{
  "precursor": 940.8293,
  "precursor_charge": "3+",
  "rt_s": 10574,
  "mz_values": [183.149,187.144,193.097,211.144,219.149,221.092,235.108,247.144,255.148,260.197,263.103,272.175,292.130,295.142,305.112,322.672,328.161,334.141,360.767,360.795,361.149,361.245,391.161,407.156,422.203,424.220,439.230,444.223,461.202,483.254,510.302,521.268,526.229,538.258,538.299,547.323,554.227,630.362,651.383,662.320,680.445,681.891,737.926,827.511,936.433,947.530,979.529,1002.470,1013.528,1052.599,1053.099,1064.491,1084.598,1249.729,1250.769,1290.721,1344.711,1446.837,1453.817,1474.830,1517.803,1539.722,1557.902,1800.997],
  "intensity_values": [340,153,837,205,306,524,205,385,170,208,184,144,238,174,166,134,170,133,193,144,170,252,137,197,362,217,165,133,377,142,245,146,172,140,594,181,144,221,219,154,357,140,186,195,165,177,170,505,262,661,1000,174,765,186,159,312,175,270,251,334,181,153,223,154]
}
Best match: GYADFVPLGGNVIPLRGTDAIM[Oxidation]WTIK
Estimated probability: 0.90
Competing matches: none
Calculated mass: 2819.4680 Da; Precursor mass error: -0.7 ppm; Explained intensity: 44%; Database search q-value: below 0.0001; Species: Chlorobaculum tepidum; Observed mass: 2819.466 Da; Order not shown by the fragments: G1-Y2, P7-L8, G9-I13, P14-M22, I25-K26
Fragment matches: 260.197 [y2 +IK], 361.245 [y3 +T], 547.323 [y4 +W], 1517.803 [y13], 979.529 [y18++], 1084.598 [y20++ +PL], 221.092 [b2 +GY], 292.130 [b3 +A], 407.156 [b4 +D], 554.227 [b5 +F], 630.362 [y5-CH4SO], 1453.817 [y13-CH4SO], 947.530 [y18-CH4SO++], 1052.599 [y20-CH4SO++], 193.097 [a2], 526.229 [a5], 328.161 [int(GGNV)], 334.141 [int(ADF)], 439.230 [int(PLGGN)], 538.299 [int(PLGGNV)], 1053.099 [y20-CH4SO++ isotope]

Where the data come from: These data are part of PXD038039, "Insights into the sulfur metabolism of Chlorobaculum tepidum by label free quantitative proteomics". Sample source (organism): Chlorobaculum tepidum TLS. The proteins had been digested by trypsin. Fragmented using HCD.